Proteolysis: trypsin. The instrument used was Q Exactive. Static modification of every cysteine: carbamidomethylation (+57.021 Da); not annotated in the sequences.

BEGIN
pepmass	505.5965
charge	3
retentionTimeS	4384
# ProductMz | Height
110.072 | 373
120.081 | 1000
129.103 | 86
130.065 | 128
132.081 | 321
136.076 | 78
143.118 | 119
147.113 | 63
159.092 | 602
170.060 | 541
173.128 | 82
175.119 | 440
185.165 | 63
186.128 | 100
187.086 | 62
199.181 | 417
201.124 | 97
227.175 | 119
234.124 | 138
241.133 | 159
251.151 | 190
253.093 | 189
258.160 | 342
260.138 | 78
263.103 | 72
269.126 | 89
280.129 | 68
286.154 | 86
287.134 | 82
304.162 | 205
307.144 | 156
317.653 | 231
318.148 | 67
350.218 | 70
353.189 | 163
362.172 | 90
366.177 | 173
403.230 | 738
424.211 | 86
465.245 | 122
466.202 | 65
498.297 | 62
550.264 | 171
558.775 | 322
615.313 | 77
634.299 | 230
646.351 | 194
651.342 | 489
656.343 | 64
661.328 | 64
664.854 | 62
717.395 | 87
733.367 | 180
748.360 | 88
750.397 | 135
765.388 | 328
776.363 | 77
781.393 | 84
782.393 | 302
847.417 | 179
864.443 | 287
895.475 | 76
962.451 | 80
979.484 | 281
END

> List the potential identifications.
WVLHDVNFTVER
Probability correct: 99%
Runners-up: n/a

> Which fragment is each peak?
imm H 110.07 | imm F 120.08 | imm W 159.09 | internal-TV-CO 173.13 | y1 175.12 | internal-TV 201.12 | internal-LH 251.15 | internal-HD 253.09 | a2 258.16 | b2 286.15 | y2-NH3 287.13 | y2 304.16 | internal-VLH 350.22 | internal-LHD 366.18 | y3 403.23 | b7-NH3 2+ 424.21 | internal-VLHD 465.25 | internal-HDVN 466.20 | y9-NH3 2+ 550.26 | y9 2+ 558.78 | y10 2+ 615.31 | y5 651.34 | y11-NH3 2+ 656.34 | y11 2+ 664.85 | y6-NH3 748.36 | b6 750.40 | y6 765.39 | b7-NH3 847.42 | b7 864.44 | y8-NH3 962.45 | y8 979.48

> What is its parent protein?
ABC transporter ATP-binding protein (F7D13_14410, A0ABX6EK23, Methylocystis rosea), residues 42 to 53; it is shared, with other genes numbering 1.

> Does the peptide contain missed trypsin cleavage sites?
No.

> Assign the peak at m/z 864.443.
You are looking at b7 at m/z 864.443, which corresponds to the first 7 residues (WVLHDVN), charge 1+.

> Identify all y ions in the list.
y1, y2, y3, y5, y6, y8, y9, y10 and y11.